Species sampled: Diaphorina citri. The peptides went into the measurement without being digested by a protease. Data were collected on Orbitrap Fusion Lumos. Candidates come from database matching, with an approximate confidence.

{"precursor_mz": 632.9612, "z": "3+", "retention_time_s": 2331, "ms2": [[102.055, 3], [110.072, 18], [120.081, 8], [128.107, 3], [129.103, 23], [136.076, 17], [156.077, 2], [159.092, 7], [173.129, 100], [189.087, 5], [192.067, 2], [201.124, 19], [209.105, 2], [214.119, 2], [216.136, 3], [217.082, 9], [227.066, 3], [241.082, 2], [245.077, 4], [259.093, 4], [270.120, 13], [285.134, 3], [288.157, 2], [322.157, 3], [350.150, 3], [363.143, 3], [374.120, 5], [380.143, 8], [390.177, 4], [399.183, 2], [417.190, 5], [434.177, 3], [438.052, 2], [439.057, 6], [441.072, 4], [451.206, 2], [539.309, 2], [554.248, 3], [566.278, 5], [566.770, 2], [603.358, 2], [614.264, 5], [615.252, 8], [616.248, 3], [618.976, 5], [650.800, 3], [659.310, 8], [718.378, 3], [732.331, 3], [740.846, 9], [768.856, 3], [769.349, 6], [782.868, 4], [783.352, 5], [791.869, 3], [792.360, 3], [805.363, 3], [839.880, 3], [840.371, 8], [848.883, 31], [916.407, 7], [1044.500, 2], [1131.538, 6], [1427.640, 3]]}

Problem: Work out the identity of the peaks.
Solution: 270.12 = y2, 554.25 = y4, 769.35 = y6, 916.41 = y7, 1044.50 = y8, 1131.54 = y9, 566.28 = y9^2+, 659.31 = y10^2+, 805.36 = y12^2+, 848.88 = y13^2+, 201.12 = b2, 288.16 = b3, 740.85 = b12^2+, 650.80 = y10-NH3^2+, 839.88 = y13-H2O^2+, 840.37 = y13-NH3^2+, 399.18 = b4-H2O, 732.33 = b12-NH3^2+, 173.13 = a2, 189.09 = int. SE-CO, 216.14 = int. SK, 217.08 = int. SE, 285.13 = int. HF, 322.16 = int. YW-CO, 350.15 = int. YW, 380.14 = int. SEY, 102.06 = imm. E, 110.07 = imm. H, 120.08 = imm. F, 136.08 = imm. Y, 159.09 = imm. W

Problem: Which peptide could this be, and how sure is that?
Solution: SISEYWSKFTNHFHN - very strong, 99%

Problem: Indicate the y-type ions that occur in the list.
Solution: y2, y4, y6, y7, y8, y9, y10, y12 and y13.

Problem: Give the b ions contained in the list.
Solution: b2, b3 and b12.

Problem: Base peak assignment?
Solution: Identity of m/z 173.129: a2 - the first 2 residues (SI), charge 1+, minus CO.

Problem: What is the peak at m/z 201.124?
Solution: That peak, m/z 201.124, is b2: the first 2 residues (SI), charge 1+.